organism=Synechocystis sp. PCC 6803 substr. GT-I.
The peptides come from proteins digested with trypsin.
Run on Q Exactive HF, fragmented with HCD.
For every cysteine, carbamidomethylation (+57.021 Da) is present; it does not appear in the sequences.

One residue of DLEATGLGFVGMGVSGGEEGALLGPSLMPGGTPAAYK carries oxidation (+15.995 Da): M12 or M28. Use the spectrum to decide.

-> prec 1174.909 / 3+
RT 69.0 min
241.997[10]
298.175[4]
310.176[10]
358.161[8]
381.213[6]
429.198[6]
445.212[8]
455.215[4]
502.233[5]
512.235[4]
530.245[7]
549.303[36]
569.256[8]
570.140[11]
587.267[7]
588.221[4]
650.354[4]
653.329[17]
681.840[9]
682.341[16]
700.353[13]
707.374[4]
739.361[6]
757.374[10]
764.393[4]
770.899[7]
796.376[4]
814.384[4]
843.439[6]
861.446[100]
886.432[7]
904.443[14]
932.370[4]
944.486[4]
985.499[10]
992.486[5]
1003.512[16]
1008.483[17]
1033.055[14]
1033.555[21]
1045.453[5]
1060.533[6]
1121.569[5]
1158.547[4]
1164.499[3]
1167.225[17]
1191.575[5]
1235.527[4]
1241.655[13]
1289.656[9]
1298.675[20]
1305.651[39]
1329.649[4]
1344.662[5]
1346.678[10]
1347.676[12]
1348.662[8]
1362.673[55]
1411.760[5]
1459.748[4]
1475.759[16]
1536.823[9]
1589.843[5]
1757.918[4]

M28, not M12, is consistent with y10 at 1008.483, y13 at 1305.651 and y14 at 1362.673. The residue carrying it is M28: DLEATGLGFVGMGVSGGEEGALLGPSLM(+15.99)PGGTPAAYK.

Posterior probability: 0.99
Ion assignments:
  310.176 y2
  381.213 y3
  549.303 y5
  650.354 y6
  707.374 y7
  764.393 y8
  861.446 y9
  1008.483 y10
  1121.569 y11
  1305.651 y13
  653.329 y13++
  1362.673 y14
  681.840 y14++
  1475.759 y15
  358.161 b3
  429.198 b4
  530.245 b5
  587.267 b6
  700.353 b7
  757.374 b8
  904.443 b9
  1003.512 b10
  1060.533 b11
  1191.575 b12
  843.439 y9-H2O
  944.486 y10-CH4SO
  1241.655 y13-CH4SO
  1298.675 y14-CH4SO
  1344.662 y14-H2O
  1411.760 y15-CH4SO
  512.235 b5-H2O
  569.256 b6-H2O
  682.341 b7-H2O
  739.361 b8-H2O
  886.432 b9-H2O
  985.499 b10-H2O
  1329.649 b14-H2O
  298.175 internal PSL
  445.212 internal PSLM(+15.99)